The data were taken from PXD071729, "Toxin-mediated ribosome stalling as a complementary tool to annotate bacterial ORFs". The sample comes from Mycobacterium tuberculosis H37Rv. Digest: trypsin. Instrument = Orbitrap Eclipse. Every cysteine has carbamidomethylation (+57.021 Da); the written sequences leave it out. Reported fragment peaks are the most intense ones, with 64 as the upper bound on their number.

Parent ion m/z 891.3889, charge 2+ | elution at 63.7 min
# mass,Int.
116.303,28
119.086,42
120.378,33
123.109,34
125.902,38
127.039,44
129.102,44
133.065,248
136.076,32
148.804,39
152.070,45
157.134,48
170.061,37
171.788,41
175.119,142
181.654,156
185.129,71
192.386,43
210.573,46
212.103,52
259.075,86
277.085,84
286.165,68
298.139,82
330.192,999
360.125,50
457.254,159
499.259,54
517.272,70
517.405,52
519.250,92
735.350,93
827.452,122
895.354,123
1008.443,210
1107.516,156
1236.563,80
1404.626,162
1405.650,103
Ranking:
* EM[+15.9949]TPAEVLCSESQER	very strong
Theoretical neutral mass: 1780.7608 Da | Share of listed intensity explained: 31% | Bond coverage: 8 of 14 | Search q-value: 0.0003 | Species: Mycobacterium tuberculosis | Measured neutral mass: 1780.763 Da | Stretches of unproven order: E1-M2, P4-A5, C9-E11, S12-E14
Assignments: 175.119 y1+; 259.075 b2-H2O+; 277.085 b2+; 298.139 PAE internal; 360.125 b3-H2O+; 519.250 y4+; 895.354 y7+; 1008.443 y8+; 1107.516 y9+; 1236.563 y10+; 1404.626 y12+